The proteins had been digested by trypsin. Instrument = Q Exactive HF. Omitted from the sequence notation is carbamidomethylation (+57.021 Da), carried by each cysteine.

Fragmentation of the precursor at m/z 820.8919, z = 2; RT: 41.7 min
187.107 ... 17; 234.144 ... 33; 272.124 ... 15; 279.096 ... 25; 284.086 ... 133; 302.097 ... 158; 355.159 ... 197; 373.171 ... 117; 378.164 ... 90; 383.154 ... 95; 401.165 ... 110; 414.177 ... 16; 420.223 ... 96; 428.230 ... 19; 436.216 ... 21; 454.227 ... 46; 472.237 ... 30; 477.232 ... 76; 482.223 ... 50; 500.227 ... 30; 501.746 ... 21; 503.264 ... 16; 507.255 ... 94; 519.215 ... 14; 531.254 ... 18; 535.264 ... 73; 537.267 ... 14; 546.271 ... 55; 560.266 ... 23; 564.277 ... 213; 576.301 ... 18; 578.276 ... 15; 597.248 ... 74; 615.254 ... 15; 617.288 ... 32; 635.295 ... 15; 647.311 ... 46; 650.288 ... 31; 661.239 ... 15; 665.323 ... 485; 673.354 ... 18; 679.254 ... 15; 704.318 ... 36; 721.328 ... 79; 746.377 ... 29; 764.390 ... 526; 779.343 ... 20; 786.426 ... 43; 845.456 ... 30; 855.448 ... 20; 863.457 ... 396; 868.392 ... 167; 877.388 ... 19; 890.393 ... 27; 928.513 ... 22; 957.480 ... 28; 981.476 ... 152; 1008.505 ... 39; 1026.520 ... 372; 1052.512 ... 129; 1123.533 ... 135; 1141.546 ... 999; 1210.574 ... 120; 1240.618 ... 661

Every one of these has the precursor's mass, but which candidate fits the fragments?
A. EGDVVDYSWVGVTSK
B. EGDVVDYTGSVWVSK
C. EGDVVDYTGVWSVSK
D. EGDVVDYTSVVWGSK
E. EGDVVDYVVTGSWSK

Answer: E, EGDVVDYVVTGSWSK.

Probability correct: 99%
Peak annotations: {"234.144": "y2", "420.223": "y3", "507.255": "y4", "564.277": "y5", "665.323": "y6", "764.390": "y7", "863.457": "y8", "1026.520": "y9", "1141.546": "y10", "1240.618": "y11", "302.097": "b3", "401.165": "b4", "615.254": "b6", "877.388": "b8", "647.311": "y6-18", "746.377": "y7-18", "845.456": "y8-18", "1008.505": "y9-18", "1123.533": "y10-18", "284.086": "b3-18", "383.154": "b4-18", "482.223": "b5-18", "597.248": "b6-18", "373.171": "a4", "272.124": "int(GDV)", "279.096": "int(DY)", "378.164": "int(VDY)", "477.232": "int(VVDY)"}